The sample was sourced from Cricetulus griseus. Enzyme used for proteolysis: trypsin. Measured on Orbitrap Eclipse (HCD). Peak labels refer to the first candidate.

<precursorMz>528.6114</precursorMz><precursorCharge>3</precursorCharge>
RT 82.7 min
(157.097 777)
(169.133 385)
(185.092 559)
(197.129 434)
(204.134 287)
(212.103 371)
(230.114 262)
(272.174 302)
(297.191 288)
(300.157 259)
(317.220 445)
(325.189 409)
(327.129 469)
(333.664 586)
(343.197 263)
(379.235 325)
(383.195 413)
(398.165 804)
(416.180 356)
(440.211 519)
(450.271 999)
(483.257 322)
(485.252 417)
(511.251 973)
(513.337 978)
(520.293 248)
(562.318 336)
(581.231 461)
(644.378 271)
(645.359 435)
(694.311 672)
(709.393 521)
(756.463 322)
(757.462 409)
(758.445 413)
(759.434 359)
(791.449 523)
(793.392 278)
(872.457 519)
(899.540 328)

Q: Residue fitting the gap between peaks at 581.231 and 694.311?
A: The residue matching the gap of 113.080 is leucine or isoleucine (L/I), residue mass 113.084.

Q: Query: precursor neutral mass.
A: A neutral mass of 1582.812 Da follows from (m/z − 1.00728) × 3.

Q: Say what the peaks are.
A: y2 = 204.13; y3 = 317.22; y5 = 513.34; y6 = 644.38; y7 = 791.45; b5 = 581.23; b6 = 694.31; b7 = 793.39

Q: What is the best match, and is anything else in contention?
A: AEEHNIVFMPVIGK (99%)

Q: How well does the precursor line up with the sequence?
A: The m/z calculates to 528.6132, so the error is -3.4 ppm.

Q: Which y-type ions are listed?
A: y2, y3, y5, y6 and y7.

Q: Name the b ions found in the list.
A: b5, b6 and b7.